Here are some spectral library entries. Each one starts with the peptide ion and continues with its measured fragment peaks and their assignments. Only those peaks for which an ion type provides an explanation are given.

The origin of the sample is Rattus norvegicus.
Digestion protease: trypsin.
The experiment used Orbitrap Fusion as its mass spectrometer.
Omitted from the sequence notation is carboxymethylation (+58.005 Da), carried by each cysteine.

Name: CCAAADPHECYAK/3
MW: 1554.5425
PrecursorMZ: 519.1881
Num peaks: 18
134.028 24 a1
136.077 17 imm. Y
147.114 23 y1
214.122 8 int(AAA)
218.153 9 y2
295.045 58 a2
323.040 15 b2
329.147 8 int(AAAD)
394.078 19 b3
404.674 51 y6++
453.201 100 y7++
510.714 7 y8++
542.235 11 y4
581.755 16 y10++
671.277 26 y5
759.285 14 int(PHECYA)
808.342 25 y6
905.396 43 y7
Certainty: very strong, 99%